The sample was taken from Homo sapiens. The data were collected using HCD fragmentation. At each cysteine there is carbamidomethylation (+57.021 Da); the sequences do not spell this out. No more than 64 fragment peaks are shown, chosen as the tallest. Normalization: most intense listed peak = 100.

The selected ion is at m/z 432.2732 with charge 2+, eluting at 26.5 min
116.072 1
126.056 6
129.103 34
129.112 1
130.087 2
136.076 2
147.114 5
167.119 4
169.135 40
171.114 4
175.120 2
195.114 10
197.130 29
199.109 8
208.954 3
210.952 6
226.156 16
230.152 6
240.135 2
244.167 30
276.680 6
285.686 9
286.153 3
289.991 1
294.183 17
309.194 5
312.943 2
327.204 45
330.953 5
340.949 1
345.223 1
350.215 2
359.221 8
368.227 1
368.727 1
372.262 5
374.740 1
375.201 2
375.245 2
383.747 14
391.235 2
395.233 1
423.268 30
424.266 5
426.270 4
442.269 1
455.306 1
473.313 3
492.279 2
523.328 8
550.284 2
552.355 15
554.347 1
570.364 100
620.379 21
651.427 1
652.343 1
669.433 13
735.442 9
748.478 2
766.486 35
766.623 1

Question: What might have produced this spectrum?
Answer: {"PPVPTKPK": "high, 99%"}

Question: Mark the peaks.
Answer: y1 (147.11); y2 (244.17); y3 (372.26); y4 (473.31); y5 (570.36); y5++ (285.69); y6 (669.43); y7 (766.49); y7++ (383.75); b2 (195.11); b3 (294.18); b4 (391.24); b5 (492.28); b6 (620.38); b7++ (359.22); y1-H2O (129.10); y1-NH3 (130.09); y2-H2O (226.16); y5-H2O (552.36); y5-H2O++ (276.68); y6-H2O (651.43); y7-H2O (748.48); y7-H2O++ (374.74); b7-H2O++ (350.22); a2 (167.12); p-H2O++ (423.27); int PV-CO (169.14); int PT-CO (171.11); int PV (197.13); int PT (199.11); int TK (230.15); int PTK-H2O (309.19); int PTK (327.20); int PVPT (395.23); int VPTK (426.27); int PVPTK (523.33)

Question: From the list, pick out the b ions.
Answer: b2, b3, b4, b5, b6 and b7.

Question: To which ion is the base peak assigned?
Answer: Peak m/z 570.364 -> y5: the last 5 residues (PTKPK), charge 1+.

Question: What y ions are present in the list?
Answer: y1, y2, y3, y4, y5, y6 and y7.

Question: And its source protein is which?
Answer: Apoptosis-stimulating of p53 protein 2 (TP53BP2, Q13625), residues 500 to 507.